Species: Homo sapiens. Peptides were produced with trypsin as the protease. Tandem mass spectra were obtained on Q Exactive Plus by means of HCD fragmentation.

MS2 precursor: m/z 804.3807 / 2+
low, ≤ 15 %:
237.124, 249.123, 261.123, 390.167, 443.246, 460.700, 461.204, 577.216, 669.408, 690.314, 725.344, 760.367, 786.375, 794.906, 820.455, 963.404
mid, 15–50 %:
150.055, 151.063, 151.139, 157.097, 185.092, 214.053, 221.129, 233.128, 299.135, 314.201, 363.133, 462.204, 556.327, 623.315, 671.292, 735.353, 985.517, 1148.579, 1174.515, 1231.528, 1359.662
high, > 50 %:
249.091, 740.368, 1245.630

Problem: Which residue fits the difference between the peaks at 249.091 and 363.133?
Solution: Between the peaks lies a gap of 114.042, matching asparagine (N), for which the residue mass is 114.043.

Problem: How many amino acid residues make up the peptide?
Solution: 13 residues in total.

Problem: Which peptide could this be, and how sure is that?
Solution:
- TM(ox)NPYSNDILEYK(+4), 0.99

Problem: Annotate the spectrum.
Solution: [(151.139, "y1"), (314.201, "y2"), (443.246, "y3"), (556.327, "y4"), (669.408, "y5"), (985.517, "y8"), (1148.579, "y9"), (1245.630, "y10"), (623.315, "y10²⁺"), (1359.662, "y11"), (249.091, "b2"), (363.133, "b3"), (185.092, "b2-CH4SO"), (299.135, "b3-CH4SO"), (233.128, "internal PY-CO"), (261.123, "internal PY"), (690.314, "internal PYSNDI")]

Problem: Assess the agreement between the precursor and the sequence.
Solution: Error -1.1 ppm vs. calculated m/z 804.3816.

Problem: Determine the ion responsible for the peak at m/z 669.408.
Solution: Assignment for m/z 669.408: y5, i.e. the last 5 residues (ILEYK), charge 1+.

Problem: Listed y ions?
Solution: y1, y2, y3, y4, y5, y8, y9, y10 and y11.

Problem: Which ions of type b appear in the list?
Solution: b2 and b3.